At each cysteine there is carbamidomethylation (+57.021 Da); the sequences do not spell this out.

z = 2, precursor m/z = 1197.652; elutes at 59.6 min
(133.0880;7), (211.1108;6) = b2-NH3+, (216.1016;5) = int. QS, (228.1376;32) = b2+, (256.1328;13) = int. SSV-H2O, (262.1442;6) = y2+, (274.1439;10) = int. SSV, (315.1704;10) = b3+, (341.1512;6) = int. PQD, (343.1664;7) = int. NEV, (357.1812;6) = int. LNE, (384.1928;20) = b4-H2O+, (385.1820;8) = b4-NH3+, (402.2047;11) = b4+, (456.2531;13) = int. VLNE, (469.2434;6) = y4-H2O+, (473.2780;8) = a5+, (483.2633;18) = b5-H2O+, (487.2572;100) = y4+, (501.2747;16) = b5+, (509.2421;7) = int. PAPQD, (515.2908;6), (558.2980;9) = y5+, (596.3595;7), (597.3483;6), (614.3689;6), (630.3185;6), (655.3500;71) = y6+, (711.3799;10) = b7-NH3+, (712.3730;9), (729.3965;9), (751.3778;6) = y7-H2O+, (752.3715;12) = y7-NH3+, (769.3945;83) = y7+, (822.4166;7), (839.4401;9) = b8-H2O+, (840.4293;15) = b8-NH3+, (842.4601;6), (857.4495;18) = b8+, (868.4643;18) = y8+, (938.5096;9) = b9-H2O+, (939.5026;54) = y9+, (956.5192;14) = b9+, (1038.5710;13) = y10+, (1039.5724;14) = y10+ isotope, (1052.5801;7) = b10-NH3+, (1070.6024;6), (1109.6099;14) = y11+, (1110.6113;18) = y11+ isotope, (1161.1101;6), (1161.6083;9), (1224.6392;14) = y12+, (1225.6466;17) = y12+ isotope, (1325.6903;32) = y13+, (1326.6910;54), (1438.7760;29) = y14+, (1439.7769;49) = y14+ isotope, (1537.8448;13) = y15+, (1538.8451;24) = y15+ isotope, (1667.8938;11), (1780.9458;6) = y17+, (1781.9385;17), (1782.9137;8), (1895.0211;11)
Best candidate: VQSSVLNEVITDAVAVNPAPQDK
Probability correct: 0.99
Elemental formula: C103H172N28O37
Calculated mass: 2393.2438 Da
Source protein: GTPase Der (der, A0A1D2JX04)
Location: 354-376
Protein's organism: Brochothrix thermosphacta
Neutral mass: 2393.289 Da
Residues the ladder does not order: V1-Q2, N7-E8, P20-Q21, D22-K23

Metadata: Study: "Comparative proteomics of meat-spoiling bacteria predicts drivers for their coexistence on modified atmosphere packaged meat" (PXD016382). Recorded for this sample: material: bacterial cells; medium: meat simulation medium; time: exponential growth phase. Digestion: trypsin. The measurements used Q Exactive HF-X as the mass spectrometer and HCD for fragmentation.